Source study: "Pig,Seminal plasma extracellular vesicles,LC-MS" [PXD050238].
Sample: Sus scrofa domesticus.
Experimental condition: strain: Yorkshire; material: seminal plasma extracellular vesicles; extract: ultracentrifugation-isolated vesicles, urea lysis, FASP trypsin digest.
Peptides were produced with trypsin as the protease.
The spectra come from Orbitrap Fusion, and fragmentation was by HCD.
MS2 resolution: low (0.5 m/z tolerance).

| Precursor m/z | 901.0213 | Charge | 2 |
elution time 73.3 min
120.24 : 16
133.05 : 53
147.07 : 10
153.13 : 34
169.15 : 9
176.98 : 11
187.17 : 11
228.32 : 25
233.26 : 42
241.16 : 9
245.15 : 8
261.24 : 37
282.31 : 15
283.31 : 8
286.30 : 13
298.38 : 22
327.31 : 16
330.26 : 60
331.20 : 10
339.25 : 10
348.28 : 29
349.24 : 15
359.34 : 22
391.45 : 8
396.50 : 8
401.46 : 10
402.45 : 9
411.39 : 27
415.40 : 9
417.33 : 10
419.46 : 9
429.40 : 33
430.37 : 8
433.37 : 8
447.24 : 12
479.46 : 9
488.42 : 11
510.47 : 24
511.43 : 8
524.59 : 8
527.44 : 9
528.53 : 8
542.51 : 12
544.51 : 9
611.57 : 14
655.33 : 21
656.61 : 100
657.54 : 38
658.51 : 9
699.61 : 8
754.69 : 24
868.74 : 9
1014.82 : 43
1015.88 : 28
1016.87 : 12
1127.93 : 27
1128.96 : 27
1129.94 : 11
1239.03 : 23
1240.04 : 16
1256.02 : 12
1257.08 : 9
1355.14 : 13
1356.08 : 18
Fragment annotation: 147.07: y1 +K; 359.34: y3 +LV; 488.42: y4 +E; 656.61: y6 +PA; 1014.82: y9 +NPF; 1256.02: y11 +QL; 1355.14: y12 +V; 261.24: b2 +FL; 348.28: b3 +S; 447.24: b4 +V; 228.32: y2-H2O; 542.51: y5-NH3; 330.26: b3-H2O; 429.40: b4-H2O; 233.26: a2; 419.46: a4; 1127.93: y10 or b10-H2O; 430.37: b4-H2O iso1; 657.54: y6 iso1; 1015.88: y9 iso1; 1257.08: y11 iso1
First choice: FLSVVQLNPFPAELVK
Reliability: confident
Chemical formula: C87H137N19O22; Theoretical neutral mass: 1800.0186 Da; Bond coverage: 9 of 15; Neutral mass: 1800.028 Da; Order not shown by the fragments: F1-L2, Q6-L7, N8-F10, P11-A12, L14-V15